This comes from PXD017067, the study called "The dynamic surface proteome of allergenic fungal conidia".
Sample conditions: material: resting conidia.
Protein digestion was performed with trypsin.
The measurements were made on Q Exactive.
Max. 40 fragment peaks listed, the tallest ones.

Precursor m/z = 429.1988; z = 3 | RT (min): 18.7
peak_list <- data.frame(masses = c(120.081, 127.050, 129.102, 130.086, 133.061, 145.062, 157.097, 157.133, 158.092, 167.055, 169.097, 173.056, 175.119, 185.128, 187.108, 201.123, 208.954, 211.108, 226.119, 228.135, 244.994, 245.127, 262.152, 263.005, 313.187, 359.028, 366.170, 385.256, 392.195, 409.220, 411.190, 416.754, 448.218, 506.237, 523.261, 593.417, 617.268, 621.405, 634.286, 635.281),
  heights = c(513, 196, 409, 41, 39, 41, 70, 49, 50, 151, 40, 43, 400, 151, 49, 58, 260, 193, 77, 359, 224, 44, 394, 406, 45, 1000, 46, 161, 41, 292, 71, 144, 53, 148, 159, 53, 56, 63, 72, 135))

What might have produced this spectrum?
GDKFADENFSR
Chance of being right: 0.99

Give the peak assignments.
175.119 [y1+] | 262.152 [y2+] | 409.220 [y3+] | 523.261 [y4+] | 173.056 [b2+] | 448.218 [b4+] | 634.286 [b6+] | 158.092 [y1-NH3+] | 245.127 [y2-NH3+] | 392.195 [y3-NH3+] | 506.237 [y4-NH3+] | 635.281 [y5-NH3+] | 145.062 [a2+] | 120.081 [Imm-F]

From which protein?
Peptidyl-prolyl cis-trans isomerase (AFUA_2G03720, Q4WHY9, Aspergillus fumigatus), residues 117 to 127.